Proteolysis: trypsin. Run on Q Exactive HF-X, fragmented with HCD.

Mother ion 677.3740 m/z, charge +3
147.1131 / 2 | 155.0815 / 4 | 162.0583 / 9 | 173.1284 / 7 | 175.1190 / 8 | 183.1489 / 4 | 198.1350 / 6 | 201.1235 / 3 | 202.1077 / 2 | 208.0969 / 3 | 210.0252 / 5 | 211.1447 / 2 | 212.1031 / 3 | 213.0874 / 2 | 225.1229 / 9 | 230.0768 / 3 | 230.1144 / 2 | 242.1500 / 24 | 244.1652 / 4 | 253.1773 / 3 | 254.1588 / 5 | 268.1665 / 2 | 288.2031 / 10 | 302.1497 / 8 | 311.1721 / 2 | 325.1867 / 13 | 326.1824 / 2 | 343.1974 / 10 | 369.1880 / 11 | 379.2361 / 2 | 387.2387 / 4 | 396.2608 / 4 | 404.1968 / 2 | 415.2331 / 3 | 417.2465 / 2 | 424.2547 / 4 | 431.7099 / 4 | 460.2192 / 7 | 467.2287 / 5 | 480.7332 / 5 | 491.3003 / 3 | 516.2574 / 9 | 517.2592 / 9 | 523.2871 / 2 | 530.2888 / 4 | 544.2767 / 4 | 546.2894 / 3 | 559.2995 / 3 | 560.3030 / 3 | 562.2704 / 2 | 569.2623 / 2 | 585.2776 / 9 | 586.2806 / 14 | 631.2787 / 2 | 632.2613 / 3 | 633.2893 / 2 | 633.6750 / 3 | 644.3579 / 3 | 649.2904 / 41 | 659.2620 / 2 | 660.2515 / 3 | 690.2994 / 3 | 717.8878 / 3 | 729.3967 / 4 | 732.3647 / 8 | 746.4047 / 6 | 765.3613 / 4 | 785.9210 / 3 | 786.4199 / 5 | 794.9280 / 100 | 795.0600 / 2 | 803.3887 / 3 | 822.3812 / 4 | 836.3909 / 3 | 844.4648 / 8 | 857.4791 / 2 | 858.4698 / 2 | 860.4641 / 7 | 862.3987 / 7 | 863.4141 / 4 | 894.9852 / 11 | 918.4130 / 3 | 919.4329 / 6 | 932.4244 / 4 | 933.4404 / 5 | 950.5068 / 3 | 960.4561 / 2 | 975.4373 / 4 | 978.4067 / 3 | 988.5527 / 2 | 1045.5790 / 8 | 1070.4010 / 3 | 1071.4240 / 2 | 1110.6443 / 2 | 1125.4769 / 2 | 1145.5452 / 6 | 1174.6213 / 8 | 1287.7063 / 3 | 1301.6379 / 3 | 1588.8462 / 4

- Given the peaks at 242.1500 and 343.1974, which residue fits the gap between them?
  Between the peaks lies a gap of 101.0474, matching threonine (T), for which the residue mass is 101.0477.

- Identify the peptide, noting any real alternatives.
  LQTVPGFIEGKKWEEIR
Est. probability: 99%

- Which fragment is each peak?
  155.0815 int. PG | 173.1284 int. TV-CO | 175.1190 y1 | 201.1235 int. TV | 212.1031 int. QT-H2O | 225.1229 b2-NH3 | 230.1144 int. QT | 242.1500 b2 | 288.2031 y2 | 302.1497 int. PGF | 325.1867 b3-H2O | 343.1974 b3 | 415.2331 int. PGFI | 417.2465 y3 | 424.2547 b4-H2O | 523.2871 y8 2+ | 544.2767 int. PGFIE | 546.2894 y4 | 644.3579 y10 2+ | 717.8878 y11 2+ | 732.3647 y5 | 746.4047 y12 2+ | 785.9210 y13-H2O 2+ | 786.4199 y13-NH3 2+ | 794.9280 y13 2+ | 844.4648 y14 2+ | 860.4641 y6 | 894.9852 y15 2+ | 950.5068 y16-NH3 2+ | 988.5527 y7 | 1045.5790 y8 | 1174.6213 y9 | 1287.7063 y10 | 1588.8462 y13

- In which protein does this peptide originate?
  Extrinsic protein in photosystem II (Esi_0099_0089, D8LUC2), residues 129 to 145.

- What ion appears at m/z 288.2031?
  The signal at m/z 288.2031 corresponds to y2, namely the last 2 residues (IR), charge 1+.